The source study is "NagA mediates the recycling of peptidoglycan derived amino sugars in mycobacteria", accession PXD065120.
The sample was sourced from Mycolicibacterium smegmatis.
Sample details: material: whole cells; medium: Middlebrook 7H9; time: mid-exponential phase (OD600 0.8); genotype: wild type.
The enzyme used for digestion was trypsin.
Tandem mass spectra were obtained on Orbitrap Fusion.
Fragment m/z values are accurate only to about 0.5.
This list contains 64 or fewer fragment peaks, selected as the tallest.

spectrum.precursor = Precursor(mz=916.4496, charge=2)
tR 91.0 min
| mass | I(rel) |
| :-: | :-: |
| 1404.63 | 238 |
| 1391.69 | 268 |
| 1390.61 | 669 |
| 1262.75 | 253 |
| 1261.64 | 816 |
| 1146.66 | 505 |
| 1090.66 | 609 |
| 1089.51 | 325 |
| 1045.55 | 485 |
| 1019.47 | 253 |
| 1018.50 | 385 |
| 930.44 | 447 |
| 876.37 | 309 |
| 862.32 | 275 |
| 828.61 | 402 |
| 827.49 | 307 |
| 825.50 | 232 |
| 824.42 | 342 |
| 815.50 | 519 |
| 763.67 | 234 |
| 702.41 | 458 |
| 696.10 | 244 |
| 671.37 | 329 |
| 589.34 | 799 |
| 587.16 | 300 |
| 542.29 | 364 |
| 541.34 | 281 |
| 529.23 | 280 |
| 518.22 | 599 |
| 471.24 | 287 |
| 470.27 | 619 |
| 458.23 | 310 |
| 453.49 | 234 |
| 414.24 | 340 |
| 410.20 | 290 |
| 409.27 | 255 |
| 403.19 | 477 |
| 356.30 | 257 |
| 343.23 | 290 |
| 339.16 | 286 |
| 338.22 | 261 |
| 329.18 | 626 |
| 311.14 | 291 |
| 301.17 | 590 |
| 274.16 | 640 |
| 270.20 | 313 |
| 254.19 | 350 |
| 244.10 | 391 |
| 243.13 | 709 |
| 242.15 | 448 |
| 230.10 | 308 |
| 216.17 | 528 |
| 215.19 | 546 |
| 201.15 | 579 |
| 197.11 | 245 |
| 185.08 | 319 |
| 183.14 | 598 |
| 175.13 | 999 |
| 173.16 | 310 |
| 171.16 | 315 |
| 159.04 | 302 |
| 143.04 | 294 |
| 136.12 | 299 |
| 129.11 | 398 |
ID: ISAGIEDTDDLLADVER (0.99)
PTMs: none
Precursor mass error: -0.0 ppm
Intensity explained: 42%
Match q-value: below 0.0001
From protein: Cys/Met metabolism pyridoxal-phosphate-dependent enzyme (MSMEI_2334, I7FZX1)
Species: Mycolicibacterium smegmatis
Order not fixed by the main ion series: I1-S2, A3-G4, V15-E16
Annotated peaks:
173.16 a2
175.13 y1
183.14 b2-H2O
201.15 b2
254.19 b3-H2O
301.17 a4
311.14 b4-H2O
329.18 b4
403.19 y3
518.22 y4
589.34 y5
696.10 y12^2
702.41 y6
815.50 y7
930.44 y8
1045.55 y9
1146.66 y10
1261.64 y11
1262.75 y11 isotope
1390.61 y12
1391.69 y12 isotope